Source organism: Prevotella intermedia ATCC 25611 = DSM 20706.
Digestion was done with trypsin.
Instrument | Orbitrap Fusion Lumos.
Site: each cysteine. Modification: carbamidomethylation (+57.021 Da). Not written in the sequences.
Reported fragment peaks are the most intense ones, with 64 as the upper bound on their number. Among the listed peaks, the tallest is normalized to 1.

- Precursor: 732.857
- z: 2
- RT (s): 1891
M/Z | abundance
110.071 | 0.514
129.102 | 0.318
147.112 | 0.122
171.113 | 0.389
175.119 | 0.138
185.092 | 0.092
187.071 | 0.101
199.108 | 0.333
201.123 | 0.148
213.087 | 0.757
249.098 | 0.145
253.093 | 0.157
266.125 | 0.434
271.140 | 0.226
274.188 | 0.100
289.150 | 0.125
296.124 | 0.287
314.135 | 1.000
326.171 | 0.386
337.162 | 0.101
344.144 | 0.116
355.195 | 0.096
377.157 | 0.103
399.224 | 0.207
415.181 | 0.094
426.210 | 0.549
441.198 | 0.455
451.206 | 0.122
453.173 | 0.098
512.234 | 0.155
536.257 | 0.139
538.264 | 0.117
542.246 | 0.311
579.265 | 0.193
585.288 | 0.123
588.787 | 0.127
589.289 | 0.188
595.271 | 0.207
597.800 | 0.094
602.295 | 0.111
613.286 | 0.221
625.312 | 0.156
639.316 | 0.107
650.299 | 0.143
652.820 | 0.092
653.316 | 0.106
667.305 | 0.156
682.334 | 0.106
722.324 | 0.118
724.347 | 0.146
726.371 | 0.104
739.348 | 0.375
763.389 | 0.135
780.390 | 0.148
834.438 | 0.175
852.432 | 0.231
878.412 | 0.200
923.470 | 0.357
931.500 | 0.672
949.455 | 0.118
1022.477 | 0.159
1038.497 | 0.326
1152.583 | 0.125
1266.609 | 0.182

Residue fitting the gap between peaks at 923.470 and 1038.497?
For a gap of 115.027, the match is aspartate (D), with residue mass 115.027.

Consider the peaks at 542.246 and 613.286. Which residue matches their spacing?
For a gap of 71.040, the match is alanine (A), with residue mass 71.037.

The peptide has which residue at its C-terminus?
Alanine [A].

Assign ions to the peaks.
289.150: y3 +QAA
426.210: y4 +H
625.312: y6 +AQ
739.348: y7 +N
852.432: y8 +I
923.470: y9 +A
1038.497: y10 +D
1266.609: y12 +DL
682.334: y13(2+) +P
199.108: b2 +TP
314.135: b3 +D
542.246: b5 +LD
613.286: b6 +A
726.371: b7 +I
588.787: b11(2+)
652.820: b12(2+) +Q
271.140: y3-H2O
722.324: y7-NH3
296.124: b3-H2O
595.271: b6-H2O
1022.477: b10-NH3
171.113: a2
585.288: a6
724.347: p-NH3(2+)
185.092: internal PD-CO
187.071: internal DA
213.087: internal PD
266.125: internal QH
326.171: internal PDL
337.162: internal AQH
344.144: internal DLD
415.181: internal DLDA
441.198: internal PDLD
451.206: internal NAQH
512.234: internal PDLDA
110.071: Imm-H
653.316: b12(2+) 13C

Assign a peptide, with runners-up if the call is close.
TPDLDAINAQHQAA
How sure: 0.99

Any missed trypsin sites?
There are none.

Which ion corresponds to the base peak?
Peak m/z 314.135 -> b3: the first 3 residues (TPD), charge 1+.

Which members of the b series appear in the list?
b2, b3, b5, b6, b7, b11 and b12.